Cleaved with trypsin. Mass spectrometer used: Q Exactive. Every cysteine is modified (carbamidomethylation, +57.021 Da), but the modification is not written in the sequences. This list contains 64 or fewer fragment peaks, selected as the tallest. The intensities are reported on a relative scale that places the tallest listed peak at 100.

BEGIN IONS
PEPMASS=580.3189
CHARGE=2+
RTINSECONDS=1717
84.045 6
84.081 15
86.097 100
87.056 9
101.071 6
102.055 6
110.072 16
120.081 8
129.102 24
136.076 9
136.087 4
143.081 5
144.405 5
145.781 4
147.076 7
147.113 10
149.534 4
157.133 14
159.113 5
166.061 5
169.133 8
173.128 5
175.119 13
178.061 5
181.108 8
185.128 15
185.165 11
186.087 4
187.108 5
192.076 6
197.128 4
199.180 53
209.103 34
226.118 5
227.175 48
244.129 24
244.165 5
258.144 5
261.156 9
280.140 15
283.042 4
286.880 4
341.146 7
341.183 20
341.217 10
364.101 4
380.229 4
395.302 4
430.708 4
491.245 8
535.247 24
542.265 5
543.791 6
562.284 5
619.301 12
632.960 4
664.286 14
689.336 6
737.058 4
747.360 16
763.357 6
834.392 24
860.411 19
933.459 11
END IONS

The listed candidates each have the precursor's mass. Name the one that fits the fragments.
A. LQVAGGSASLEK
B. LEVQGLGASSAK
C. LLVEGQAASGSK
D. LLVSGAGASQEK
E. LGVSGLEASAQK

Answer: D
b and y ions matched to peaks: 2 for A, 1 for B, 4 for C, 8 for D and 1 for E.

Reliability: 99%
Ions assigned: 84.045 is imm E-18, 84.081 is imm K-17, 86.097 is imm L/I, 101.071 is imm Q, 102.055 is imm E, 129.102 is y1-18, 147.113 is y1, 186.087 is internal GAG, 199.180 is a2, 226.118 is internal VSG-18, 227.175 is b2, 244.129 is internal VSG, 258.144 is y2-18, 491.245 is y4, 562.284 is y5, 619.301 is y6, 747.360 is y8, 834.392 is y9, 933.459 is y10